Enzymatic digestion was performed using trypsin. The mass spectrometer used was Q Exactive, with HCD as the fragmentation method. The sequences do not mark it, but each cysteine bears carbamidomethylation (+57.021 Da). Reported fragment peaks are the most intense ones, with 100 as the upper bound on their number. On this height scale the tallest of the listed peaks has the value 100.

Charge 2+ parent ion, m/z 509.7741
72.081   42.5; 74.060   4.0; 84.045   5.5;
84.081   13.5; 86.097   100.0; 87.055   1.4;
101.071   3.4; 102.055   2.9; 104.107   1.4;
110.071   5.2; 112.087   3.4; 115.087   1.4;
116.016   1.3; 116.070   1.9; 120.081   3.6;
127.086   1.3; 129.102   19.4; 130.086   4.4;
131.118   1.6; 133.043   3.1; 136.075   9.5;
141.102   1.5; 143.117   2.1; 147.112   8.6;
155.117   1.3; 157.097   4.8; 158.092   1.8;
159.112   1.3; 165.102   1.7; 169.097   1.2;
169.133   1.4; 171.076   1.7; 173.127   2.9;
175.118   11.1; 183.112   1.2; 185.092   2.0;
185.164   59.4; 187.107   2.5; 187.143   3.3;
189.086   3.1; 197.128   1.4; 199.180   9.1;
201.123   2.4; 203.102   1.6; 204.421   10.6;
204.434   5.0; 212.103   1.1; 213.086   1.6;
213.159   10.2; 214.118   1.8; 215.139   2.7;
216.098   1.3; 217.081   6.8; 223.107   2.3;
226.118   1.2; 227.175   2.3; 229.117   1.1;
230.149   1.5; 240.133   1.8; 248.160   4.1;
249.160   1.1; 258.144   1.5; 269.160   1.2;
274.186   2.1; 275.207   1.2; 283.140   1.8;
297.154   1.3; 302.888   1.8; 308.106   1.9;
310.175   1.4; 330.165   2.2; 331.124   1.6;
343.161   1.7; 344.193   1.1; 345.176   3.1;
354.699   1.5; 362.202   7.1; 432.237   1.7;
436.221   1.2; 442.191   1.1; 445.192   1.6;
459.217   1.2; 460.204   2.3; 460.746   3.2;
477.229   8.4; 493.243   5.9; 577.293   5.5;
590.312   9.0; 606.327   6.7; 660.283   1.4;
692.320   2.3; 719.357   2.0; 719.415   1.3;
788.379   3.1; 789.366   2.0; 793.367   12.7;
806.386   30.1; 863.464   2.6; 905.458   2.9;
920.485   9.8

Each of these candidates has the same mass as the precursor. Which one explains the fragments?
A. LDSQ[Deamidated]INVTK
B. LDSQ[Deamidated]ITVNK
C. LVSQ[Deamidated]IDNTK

It's C: LVSQ[Deamidated]IDNTK. Matched fragment ions of the b and y series: 5 for A, 4 for B and 9 for C.

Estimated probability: 0.99
Peak annotations: imm. V (72.081) | imm. T (74.060) | imm. K-NH3 (84.081) | imm. L/I (86.097) | imm. N (87.055) | y1-H2O (129.102) | y1-NH3 (130.086) | y1 (147.112) | internal VS-CO (159.112) | internal VS-H2O (169.097) | a2 (185.164) | internal VS (187.107) | internal SQ[Deamidated]-CO (189.086) | internal ID-CO (201.123) | b2 (213.159) | internal NT (216.098) | internal SQ[Deamidated] (217.081) | internal ID (229.117) | y2-H2O (230.149) | y2 (248.160) | internal SQ[Deamidated]I (330.165) | internal DNT (331.124) | internal IDN (343.161) | y3-H2O (344.193) | y3-NH3 (345.176) | y3 (362.202) | internal SQ[Deamidated]ID (445.192) | y4-H2O (459.217) | y4-NH3 (460.204) | y4 (477.229) | y5 (590.312) | y6 (719.357) | y7-H2O (788.379) | y7-NH3 (789.366) | y7 (806.386) | y8 (905.458)